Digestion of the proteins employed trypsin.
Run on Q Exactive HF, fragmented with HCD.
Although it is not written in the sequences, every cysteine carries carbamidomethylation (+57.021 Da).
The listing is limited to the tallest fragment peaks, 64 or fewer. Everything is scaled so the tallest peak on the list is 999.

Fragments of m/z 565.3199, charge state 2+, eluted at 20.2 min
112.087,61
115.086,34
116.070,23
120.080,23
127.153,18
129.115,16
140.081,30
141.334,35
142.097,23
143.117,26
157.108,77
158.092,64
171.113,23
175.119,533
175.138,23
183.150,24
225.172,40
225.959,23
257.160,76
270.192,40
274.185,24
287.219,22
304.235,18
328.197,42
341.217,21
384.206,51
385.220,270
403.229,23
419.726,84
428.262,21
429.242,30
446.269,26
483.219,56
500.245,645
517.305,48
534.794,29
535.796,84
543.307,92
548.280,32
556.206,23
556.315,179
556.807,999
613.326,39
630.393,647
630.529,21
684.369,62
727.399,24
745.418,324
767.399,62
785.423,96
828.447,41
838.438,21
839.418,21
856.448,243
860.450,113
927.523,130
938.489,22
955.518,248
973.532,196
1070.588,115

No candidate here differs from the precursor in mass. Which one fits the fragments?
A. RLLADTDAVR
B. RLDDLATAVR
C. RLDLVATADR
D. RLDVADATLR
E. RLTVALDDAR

Best fit: B

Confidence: 0.99
Peak labels: R-NH3 immonium (112.087) | a1 (129.115) | internal-AV-CO (143.117) | y1-H2O (157.108) | y1-NH3 (158.092) | internal-AV (171.113) | y1 (175.119) | y2-NH3 (257.160) | b2 (270.192) | y2 (274.185) | y3-NH3 (328.197) | b7-H2O^2 (384.206) | b3 (385.220) | b8-H2O^2 (419.726) | y4-H2O (428.262) | y4-NH3 (429.242) | y4 (446.269) | b4-NH3 (483.219) | b4 (500.245) | y5 (517.305) | prec-H2O^2 (556.315) | prec-NH3^2 (556.807) | b5 (613.326) | y6 (630.393) | b6 (684.369) | y7-H2O (727.399) | y7 (745.418) | b7-H2O (767.399) | b7 (785.423) | b8-H2O (838.438) | b8-NH3 (839.418) | b8 (856.448) | y8 (860.450) | a9 (927.523) | b9-NH3 (938.489) | b9 (955.518) | y9 (973.532)